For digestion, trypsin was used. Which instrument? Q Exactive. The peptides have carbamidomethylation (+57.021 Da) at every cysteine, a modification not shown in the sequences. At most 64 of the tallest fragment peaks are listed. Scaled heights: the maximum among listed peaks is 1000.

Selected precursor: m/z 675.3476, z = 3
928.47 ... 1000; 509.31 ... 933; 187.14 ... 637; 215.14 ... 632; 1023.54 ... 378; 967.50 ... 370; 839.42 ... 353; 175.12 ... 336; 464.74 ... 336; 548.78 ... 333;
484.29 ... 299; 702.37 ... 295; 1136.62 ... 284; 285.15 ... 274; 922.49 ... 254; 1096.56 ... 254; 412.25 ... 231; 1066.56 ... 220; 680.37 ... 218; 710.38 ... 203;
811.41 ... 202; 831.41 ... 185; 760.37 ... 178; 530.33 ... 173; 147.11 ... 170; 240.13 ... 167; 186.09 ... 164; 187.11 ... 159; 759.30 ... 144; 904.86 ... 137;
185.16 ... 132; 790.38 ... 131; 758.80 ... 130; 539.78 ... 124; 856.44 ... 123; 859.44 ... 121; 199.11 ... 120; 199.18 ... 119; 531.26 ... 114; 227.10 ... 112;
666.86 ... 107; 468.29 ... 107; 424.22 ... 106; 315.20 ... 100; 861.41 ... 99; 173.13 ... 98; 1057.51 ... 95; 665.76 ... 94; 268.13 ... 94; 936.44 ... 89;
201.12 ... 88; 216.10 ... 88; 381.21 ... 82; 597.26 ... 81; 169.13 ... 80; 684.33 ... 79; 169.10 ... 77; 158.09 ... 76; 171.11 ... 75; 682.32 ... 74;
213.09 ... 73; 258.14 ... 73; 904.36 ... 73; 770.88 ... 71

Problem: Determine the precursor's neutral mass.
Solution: M = (m/z − 1.00728) × 3 = 2023.021 Da.

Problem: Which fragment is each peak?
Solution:
158.09	y(1)-NH3
175.12	y(1)
185.16	a(2)
464.74	y(8)++
484.29	b(4)
530.33	y(4)
539.78	b(9)-H2O++
548.78	b(9)++
702.37	y(6)
710.38	b(6)
770.88	y(13)++
831.41	y(7)
839.42	b(7)
928.47	y(8)
1057.51	y(9)
1096.56	b(9)

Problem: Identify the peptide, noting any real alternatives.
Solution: VLRDPEEKEPEGDILER
Probability correct: 99%
Also possible: none in contention
Probably co-isolated: QGVVGVMPDHALK, charge 2, m/z 675.86; its peaks: y(1) 147.11, b(2) 186.09, b(3) 285.15, y(4) 468.29, y(6) 680.37, y(7) 811.41, y(9) 967.50, y(10) 1066.56